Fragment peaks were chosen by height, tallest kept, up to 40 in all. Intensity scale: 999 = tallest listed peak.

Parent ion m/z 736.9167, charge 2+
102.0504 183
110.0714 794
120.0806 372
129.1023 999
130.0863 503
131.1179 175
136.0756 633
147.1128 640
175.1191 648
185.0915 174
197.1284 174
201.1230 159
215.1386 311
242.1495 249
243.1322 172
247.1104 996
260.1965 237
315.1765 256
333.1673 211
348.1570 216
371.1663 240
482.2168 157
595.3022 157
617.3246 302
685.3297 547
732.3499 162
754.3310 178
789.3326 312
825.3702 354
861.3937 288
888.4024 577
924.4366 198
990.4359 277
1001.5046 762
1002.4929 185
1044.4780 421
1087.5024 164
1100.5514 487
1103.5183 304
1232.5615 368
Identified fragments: 147.11 is y1, 260.20 is y2, 789.33 is b6, 888.40 is b7, 1100.55 is b9, 129.10 is y1-18, 130.09 is y1-17, 110.07 is H immonium, 136.08 is Y immonium
Best candidate: KMNHYDVLVLIK
Posterior probability: 99%
Close rivals: none close
PTMs: none
Error: -2.2 ppm
Explained intensity: 36%
Order not fixed by the main ion series: K1-D6, L8-V9

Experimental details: Sampled organism(s): Schistosoma mansoni. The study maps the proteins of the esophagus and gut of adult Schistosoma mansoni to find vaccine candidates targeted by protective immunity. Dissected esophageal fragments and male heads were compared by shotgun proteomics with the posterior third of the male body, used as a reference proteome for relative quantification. Experimental condition: material: male head; time: adult, 45 days after mouse infection; sex: male. enzyme=trypsin.